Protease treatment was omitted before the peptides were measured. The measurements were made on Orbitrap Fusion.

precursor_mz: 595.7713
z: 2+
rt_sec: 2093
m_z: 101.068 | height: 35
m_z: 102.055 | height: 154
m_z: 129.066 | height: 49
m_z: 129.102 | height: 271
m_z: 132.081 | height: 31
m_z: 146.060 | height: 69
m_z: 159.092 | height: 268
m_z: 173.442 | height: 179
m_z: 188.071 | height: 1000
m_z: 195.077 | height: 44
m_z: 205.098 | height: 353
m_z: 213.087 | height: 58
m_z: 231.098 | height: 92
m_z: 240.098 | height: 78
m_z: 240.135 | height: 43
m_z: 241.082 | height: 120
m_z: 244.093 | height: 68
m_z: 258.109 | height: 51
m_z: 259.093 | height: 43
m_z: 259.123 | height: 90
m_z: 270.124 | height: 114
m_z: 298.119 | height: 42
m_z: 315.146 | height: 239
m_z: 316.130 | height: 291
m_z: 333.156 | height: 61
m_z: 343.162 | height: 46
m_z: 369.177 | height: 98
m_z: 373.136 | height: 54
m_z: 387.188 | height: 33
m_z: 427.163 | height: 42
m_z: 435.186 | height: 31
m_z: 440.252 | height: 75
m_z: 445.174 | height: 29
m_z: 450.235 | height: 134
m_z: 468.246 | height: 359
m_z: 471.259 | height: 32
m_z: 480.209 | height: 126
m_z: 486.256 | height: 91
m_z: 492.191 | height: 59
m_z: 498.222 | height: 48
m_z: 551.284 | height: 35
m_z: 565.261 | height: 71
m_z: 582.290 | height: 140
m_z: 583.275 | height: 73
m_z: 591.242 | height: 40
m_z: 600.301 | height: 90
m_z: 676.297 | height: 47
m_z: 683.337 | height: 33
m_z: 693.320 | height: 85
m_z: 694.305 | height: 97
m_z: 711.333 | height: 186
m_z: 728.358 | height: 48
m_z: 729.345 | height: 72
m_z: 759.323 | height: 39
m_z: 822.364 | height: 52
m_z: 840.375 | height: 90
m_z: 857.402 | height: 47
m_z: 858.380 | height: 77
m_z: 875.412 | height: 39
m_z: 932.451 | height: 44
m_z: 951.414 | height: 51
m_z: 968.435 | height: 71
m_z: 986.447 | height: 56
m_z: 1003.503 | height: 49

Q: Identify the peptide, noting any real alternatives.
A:
- EEKVNEEQW (99%)

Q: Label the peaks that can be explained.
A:
mz,ion
468.246,b4-H2O
205.098,y1
316.130,y2-NH3
159.092,imm. W
315.146,y2-H2O
711.333,b6-H2O
102.055,a1
582.290,b5-H2O
241.082,b2-H2O
369.177,b3-H2O
231.098,a2
486.256,b4
600.301,b5
840.375,b7-H2O
240.098,int. EQ-H2O
858.380,b7
583.275,b5-NH3
729.345,b6
968.435,b8-H2O
244.093,int. NE
333.156,y2
986.447,b8
373.136,int. NEE
258.109,int. EQ
343.162,int. VNE
932.451,y7
259.093,b2
591.242,y4
387.188,b3
471.259,int. EKVN
445.174,y3-NH3

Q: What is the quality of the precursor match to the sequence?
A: Computed m/z 595.7698, giving +2.4 ppm error.

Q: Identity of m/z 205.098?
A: Peak at m/z 205.098, assigned y1: the last residue (W), charge 1+.

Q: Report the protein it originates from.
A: E3 ubiquitin-protein ligase UBR5 (UBR5, O95071), residues 643 to 651.

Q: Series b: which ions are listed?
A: b2, b3, b4, b5, b6, b7 and b8.